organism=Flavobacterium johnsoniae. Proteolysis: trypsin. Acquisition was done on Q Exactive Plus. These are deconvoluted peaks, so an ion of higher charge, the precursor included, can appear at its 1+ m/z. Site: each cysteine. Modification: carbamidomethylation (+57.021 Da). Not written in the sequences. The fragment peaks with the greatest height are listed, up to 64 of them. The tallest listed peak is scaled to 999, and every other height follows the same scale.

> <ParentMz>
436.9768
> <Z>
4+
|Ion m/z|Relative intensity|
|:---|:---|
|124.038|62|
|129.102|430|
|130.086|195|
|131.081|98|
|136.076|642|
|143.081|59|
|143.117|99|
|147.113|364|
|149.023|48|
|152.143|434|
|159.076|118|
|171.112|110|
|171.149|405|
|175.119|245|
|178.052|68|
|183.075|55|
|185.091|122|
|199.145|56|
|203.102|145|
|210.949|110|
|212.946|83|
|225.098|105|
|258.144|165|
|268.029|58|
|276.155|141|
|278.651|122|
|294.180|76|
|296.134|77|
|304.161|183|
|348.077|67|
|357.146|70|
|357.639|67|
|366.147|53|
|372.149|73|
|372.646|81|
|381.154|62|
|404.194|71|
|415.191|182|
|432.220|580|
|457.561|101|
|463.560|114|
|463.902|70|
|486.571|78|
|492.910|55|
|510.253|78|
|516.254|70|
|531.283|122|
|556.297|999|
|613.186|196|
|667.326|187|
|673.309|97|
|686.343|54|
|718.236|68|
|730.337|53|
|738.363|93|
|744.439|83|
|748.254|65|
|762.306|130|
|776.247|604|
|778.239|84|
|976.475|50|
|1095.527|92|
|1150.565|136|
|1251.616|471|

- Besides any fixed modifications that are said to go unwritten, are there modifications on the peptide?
  No, none to report.

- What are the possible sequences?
  VVASHTAIFREEEEK (99%)

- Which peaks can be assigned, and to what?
  129.102 is y(1)-H2O, 130.086 is y(1)-NH3, 147.113 is y(1), 171.149 is a(2), 199.145 is b(2), 203.102 is y(3) 2+, 258.144 is y(2)-H2O, 276.155 is y(2), 296.134 is internal ASH, 415.191 is internal REE, 463.560 is y(11) 3+, 516.254 is y(13) 3+, 738.363 is y(12) 2+, 1150.565 is y(9), 1251.616 is y(10)